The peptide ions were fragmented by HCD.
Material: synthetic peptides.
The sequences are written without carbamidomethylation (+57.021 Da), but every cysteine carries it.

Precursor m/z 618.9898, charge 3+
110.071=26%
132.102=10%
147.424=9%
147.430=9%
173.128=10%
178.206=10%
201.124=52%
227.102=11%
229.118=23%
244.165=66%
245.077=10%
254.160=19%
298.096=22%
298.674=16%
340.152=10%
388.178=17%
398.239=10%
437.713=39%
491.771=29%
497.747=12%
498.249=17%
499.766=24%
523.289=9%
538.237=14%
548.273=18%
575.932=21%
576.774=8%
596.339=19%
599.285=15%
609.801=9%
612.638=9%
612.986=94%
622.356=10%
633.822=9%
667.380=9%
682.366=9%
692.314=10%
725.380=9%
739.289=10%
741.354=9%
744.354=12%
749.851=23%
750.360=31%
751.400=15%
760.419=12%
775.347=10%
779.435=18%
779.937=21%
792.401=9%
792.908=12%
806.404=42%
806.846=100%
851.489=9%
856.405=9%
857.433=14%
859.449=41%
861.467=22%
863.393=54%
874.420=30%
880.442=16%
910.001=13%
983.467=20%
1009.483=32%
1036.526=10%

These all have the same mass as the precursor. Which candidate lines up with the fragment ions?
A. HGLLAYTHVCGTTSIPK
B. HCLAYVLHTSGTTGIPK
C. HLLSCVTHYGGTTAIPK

B, that is, HCLAYVLHTSGTTGIPK. Matched b and y ions by option: 5 for A, 13 for B and 4 for C.

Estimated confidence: confident
Peak identities:
244.165	y2+
760.419	y8+
861.467	y9+
499.766	y10++
779.435	y15++
859.449	y16++
298.096	b2+
744.354	b6+
857.433	b7+
497.747	b8++
548.273	b9++
749.851	b14++
806.404	b15++
612.986	parent-H2O+++
110.071	immonium H
779.937	y15++ iso1